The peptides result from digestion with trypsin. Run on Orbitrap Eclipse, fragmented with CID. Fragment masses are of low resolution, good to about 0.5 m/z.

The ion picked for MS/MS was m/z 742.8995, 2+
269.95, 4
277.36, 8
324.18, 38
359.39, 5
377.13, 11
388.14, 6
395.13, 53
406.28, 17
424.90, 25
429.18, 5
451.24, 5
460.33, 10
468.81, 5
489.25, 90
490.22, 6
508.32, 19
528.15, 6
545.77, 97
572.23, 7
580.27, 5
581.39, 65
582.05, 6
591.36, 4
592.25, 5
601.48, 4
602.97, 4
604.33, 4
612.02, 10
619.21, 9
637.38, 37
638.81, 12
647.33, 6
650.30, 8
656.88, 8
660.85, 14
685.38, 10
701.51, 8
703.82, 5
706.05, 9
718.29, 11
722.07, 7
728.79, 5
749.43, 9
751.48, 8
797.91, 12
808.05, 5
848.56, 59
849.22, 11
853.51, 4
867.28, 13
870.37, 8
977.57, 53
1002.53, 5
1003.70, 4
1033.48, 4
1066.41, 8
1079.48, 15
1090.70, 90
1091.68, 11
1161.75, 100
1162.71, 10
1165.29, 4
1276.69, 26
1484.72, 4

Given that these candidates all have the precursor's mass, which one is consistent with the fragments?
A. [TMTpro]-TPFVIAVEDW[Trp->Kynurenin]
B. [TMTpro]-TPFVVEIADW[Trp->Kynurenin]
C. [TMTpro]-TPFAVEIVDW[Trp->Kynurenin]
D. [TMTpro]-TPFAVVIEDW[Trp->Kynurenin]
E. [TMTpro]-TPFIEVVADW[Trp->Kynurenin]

Final answer: B, [TMTpro]-TPFVVEIADW[Trp->Kynurenin].

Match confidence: high
Assignments: 324.18 = y2, 395.13 = y3, 508.32 = y4, 637.38 = y5, 1079.48 = y9, 406.28 = b1, 650.30 = b3, 749.43 = b4, 848.56 = b5, 977.57 = b6, 1090.70 = b7, 1161.75 = b8, 1276.69 = b9, 377.13 = y3-H2O, 619.21 = y5-H2O, 718.29 = y6-H2O, 1091.68 = b7 M+1, 1162.71 = b8 M+1